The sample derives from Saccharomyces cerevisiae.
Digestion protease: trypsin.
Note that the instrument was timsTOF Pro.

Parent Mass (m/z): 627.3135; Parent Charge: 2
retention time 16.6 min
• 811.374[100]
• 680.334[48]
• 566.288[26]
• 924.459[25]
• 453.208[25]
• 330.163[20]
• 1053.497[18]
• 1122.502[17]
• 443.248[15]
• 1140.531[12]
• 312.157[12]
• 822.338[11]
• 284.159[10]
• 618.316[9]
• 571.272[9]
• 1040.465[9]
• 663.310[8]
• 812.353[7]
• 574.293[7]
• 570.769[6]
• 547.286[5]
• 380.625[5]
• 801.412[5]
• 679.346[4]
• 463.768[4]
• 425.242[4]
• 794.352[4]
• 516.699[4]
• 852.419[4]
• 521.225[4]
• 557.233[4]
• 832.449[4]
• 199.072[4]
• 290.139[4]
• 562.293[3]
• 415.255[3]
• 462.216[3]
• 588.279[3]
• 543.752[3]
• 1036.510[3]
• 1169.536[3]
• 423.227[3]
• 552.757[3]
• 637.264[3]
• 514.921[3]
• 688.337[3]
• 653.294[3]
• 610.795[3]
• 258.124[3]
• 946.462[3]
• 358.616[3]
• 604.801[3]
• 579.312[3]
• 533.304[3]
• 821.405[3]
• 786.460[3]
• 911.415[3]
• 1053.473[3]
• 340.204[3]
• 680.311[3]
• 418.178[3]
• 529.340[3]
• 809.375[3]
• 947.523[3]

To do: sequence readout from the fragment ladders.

From precursor m/z 627.3135 and charge 2+, the neutral mass comes to 1252.612 Da.

The y series goes from the C-terminus, and its starting value is water plus a proton (19.018):
y 453.208: +434.190 = residues not identified by this step
y 566.288: +113.080 = L/I
y 680.334: +114.046 = N
y 811.374: +131.040 = M
y 924.459: +113.085 = L/I
y 1053.497: +129.038 = E
y 1140.531: +87.034 = S
The whole peptide (MH+) lies 113.09 above the last y ion, matching L/I

Here is the b series, read from the N-terminus and starting from a proton (1.007):
b 330.163: +329.156 = residues not identified by this step
b 443.248: +113.085 = L/I
b 574.293: +131.045 = M
b 688.337: +114.044 = N
b 801.412: +113.075 = L/I
End of the b ladder to MH+ - H2O: 434.20 = residues not identified by this step

So far the sequence reads LSELMNL[434.190], with masses in place of the unread parts. Mass does not tell L from I, so L stands for either.

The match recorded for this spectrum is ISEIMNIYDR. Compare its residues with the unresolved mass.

YDR weighs 434.191, for the gap of 434.190.
Total: 1252.612 Da calculated, 1252.612 Da from the precursor.

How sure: near certain, 99%
Matched peaks:
| m/z | ion |
|---|---|
| 312.157 | b3-H2O |
| 330.163 | b3 |
| 415.255 | a4 |
| 425.242 | b4-H2O |
| 443.248 | b4 |
| 453.208 | y3 |
| 566.288 | y4 |
| 570.769 | y9²⁺ |
| 574.293 | b5 |
| 663.310 | y5-NH3 |
| 680.334 | y5 |
| 688.337 | b6 |
| 794.352 | y6-NH3 |
| 801.412 | b7 |
| 811.374 | y6 |
| 924.459 | y7 |
| 946.462 | b8-H2O |
| 1053.497 | y8 |
| 1140.531 | y9 |